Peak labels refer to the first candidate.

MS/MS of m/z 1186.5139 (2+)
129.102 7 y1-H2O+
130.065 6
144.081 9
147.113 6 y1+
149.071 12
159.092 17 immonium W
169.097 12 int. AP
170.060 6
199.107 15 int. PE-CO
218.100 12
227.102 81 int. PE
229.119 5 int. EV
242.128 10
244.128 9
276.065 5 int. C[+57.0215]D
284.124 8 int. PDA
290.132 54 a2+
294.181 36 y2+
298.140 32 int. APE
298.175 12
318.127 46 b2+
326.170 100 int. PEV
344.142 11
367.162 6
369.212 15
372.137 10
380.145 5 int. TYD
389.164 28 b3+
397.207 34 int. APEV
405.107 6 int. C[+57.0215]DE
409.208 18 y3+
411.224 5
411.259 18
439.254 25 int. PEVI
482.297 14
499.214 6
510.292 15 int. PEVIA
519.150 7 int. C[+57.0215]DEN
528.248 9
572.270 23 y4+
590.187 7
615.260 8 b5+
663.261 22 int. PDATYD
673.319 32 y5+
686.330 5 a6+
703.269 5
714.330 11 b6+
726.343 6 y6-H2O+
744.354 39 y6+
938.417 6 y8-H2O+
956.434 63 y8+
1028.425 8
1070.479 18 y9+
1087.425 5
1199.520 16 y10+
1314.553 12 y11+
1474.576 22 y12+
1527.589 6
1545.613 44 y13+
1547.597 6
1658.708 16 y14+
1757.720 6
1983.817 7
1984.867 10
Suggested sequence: WMAPEVIAC[+57.0215]DENPDATYDFK
Est. probability: 0.99
Modifications: carbamidomethylation on C9; Elemental formula: C105H150N24O35S2; Calculated monoisotopic mass: 2371.0137 Da; Share of listed intensity explained: 80%; Bond coverage: 16 of 19; From protein: TRAF2 and NCK-interacting protein kinase (TNIK, Q9UKE5); Residues: 194-213; Precursor neutral mass: 2371.013 Da; Stretches of unproven order: W1-M2, P4-E5, P13-D14

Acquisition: Organism: Homo sapiens. The fragments were produced by HCD.